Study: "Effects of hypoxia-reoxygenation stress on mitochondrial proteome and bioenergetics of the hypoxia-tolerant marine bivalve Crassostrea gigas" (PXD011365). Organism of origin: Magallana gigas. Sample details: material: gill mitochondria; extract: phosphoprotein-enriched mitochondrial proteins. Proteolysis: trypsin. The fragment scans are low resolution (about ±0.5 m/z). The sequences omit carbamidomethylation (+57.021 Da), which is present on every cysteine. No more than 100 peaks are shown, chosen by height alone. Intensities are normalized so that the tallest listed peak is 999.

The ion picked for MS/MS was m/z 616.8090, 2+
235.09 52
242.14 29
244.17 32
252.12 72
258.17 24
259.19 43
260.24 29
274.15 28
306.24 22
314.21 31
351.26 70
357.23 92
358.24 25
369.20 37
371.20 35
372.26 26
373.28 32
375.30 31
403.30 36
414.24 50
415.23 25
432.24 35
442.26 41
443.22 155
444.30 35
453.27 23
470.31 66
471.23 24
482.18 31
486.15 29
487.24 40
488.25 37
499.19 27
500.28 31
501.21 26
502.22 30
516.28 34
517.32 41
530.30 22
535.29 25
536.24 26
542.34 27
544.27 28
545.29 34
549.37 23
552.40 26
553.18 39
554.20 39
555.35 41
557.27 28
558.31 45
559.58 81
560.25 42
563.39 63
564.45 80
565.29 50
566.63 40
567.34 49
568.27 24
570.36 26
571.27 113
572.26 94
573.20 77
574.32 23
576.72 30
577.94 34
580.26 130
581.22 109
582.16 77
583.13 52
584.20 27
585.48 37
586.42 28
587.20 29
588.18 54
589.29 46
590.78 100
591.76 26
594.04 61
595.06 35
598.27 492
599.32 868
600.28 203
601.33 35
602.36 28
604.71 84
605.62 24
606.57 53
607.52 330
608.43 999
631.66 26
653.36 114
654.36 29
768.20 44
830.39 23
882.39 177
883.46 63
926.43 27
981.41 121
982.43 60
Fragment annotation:
235.09 b2-NH3
252.12 b2
351.26 b3
403.30 y3
516.28 y4
580.26 b5
607.52 precursor-H2O(2+)
653.36 y5
654.36 y5+i
830.39 b7
882.39 y7
883.46 y7+i
981.41 y8
982.43 y8+i
Peptide: NHVNDHIVER
Assignment confidence: 0.99
Chemical formula: C51H81N19O17 | Error: -1.9 ppm | Matched intensity: 18% | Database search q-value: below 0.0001 | Observed mass: 1231.603 Da | Stretches of unproven order: N1-H2, N4-D5, V8-R10